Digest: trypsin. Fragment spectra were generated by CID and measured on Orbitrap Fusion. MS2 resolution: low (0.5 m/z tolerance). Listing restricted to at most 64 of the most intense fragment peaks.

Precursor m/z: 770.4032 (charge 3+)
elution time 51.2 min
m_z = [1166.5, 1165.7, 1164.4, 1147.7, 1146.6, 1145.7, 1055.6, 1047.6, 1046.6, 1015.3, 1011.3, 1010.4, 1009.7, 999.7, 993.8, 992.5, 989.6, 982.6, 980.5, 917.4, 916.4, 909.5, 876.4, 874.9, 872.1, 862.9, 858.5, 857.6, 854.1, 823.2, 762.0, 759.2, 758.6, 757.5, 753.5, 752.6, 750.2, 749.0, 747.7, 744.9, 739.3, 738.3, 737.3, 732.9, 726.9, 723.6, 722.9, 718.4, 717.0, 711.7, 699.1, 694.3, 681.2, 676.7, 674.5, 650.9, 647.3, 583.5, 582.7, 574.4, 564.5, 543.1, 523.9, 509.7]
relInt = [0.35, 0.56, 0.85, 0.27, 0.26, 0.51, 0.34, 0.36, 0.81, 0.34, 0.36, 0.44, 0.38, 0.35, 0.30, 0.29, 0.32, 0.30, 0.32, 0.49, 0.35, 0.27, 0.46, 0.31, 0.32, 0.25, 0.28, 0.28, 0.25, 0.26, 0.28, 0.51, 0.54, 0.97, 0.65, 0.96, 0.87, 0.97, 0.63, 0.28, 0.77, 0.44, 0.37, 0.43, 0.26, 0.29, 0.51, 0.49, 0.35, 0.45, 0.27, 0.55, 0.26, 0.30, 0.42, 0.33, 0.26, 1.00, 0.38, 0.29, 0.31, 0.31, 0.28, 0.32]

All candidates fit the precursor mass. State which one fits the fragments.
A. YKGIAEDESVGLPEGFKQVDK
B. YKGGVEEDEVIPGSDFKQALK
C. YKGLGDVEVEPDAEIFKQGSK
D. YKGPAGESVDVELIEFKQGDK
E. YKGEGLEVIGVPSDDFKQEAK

E, which is YKGEGLEVIGVPSDDFKQEAK.

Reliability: 99%
Marked peaks: 523.9: b(10)^2 | 582.7: y(10)^2 | 722.9: b(14)^2 | 854.1: b(16)^2 | 858.5: b(8)-18 | 876.4: b(8) | 916.4: y(17)^2 | 980.5: y(8) | 989.6: b(9) | 1009.7: y(19)^2 | 1046.6: b(19)^2 or b(10) | 1145.7: b(11) | 1146.6: b(11) 13C | 1164.4: y(10)